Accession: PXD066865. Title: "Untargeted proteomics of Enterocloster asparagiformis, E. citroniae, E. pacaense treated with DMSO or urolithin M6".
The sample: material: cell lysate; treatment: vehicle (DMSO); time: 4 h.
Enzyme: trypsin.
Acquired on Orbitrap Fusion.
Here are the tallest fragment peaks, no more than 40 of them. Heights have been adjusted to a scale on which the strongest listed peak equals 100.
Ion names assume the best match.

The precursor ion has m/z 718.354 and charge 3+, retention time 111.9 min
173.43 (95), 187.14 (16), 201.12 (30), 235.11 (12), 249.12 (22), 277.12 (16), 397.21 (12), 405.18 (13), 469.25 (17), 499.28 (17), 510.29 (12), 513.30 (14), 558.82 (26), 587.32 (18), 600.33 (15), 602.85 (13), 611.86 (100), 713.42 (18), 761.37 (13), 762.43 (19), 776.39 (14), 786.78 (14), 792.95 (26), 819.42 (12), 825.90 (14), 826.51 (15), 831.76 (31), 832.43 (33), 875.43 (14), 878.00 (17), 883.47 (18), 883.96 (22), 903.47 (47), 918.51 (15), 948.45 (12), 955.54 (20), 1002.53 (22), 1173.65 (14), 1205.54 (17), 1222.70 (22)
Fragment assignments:
469.25  y5
832.43  y8
903.47  y9
1002.53  y10
277.12  b2
405.18  b3
249.12  a2
Peptide call: FEQVEEANGFVASYIHAGGK [0.90]
Chemical formula: C97H141N25O31
Calculated monoisotopic mass: 2152.0225 Da
Backbone bonds with an ion: 6 of 19
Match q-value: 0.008
Observed mass: 2152.040 Da
Stretches of unproven order: F1-E2, V4-F10, S13-I15, H16-K20